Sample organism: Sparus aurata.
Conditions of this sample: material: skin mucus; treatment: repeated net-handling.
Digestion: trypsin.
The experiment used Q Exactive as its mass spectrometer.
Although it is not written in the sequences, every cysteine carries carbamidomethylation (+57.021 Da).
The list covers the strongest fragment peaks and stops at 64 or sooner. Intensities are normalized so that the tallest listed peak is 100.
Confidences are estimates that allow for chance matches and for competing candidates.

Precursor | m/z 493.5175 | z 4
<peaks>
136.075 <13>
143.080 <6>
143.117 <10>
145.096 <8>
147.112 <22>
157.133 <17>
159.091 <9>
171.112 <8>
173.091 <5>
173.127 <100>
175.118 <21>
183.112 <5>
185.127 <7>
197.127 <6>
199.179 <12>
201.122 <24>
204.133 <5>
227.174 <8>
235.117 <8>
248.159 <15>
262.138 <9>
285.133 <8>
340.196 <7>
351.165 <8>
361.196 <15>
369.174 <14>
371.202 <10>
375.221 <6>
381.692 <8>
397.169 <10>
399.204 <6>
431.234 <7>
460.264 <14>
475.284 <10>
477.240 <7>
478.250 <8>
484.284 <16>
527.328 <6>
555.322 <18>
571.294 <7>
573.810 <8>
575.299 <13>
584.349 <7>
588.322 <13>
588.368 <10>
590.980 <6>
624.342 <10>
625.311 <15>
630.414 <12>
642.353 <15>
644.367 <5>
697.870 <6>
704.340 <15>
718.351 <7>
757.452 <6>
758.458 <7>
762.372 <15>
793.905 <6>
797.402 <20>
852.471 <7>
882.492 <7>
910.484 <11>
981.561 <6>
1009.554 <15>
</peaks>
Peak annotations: 147.112 (y1 +K) | 248.159 (y2 +T) | 478.250 (y4 +TE) | 625.311 (y5 +F) | 762.372 (y6 +H) | 381.692 (y6++) | 793.905 (y13++) | 590.980 (y15+++ +AI) | 201.122 (b2 +SI) | 575.299 (b15+++) | 183.112 (b2-H2O) | 173.127 (a2)
Top hit: SIAIMRPNNLVHFTETK [99%]
Mods: none | Formula: C87H143N25O25S | Theoretical neutral mass: 1970.0408 Da | Mass error: +0.1 ppm | Backbone bonds with an ion: 7 of 16 | From protein: Ubiquitin protein ligase E3 component n-recognin 4 (UBR4, A0A671TLH6) | Position in protein: 2549-2565 | Species: Sparus aurata | Precursor neutral mass: 1970.041 Da